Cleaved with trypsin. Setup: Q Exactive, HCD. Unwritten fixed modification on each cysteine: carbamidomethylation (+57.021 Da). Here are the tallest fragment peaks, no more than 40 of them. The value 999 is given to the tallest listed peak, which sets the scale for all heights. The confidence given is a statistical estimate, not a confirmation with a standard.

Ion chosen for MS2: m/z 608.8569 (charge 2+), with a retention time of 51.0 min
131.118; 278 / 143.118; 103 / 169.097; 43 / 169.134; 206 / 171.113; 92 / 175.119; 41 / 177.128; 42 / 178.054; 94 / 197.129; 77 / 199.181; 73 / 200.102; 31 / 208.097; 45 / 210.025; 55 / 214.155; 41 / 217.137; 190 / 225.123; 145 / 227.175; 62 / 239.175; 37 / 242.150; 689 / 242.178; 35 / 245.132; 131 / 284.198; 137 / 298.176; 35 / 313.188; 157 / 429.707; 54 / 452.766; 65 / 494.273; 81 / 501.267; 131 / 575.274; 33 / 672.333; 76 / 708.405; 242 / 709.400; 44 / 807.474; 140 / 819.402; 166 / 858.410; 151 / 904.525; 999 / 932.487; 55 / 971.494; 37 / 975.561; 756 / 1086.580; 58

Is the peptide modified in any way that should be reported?
Negative.

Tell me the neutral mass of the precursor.
(m/z − 1.00728) × 2 = 1215.699 Da.

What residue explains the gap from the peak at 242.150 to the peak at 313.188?
The gap equals 71.038 and corresponds to alanine (A), which has a residue mass of 71.037.

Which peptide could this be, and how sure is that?
LQAPVTLFTAR
Probability: 0.99

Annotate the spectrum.
169.097  internal AP
169.134  internal PV-CO
175.119  y1
197.129  internal PV
200.102  internal QA
214.155  a2
225.123  b2-NH3
242.150  b2
298.176  internal PVT
313.188  b3
452.766  y8²⁺
494.273  y4
708.405  y6
807.474  y7
904.525  y8
975.561  y9
Further peaks fit a co-eluting peptide: GILLFGNPEQK, 2+, precursor 608.34. Ions: b2 171.113, b3 284.198, y4 501.267, y6 672.333, y7 819.402, y8 932.487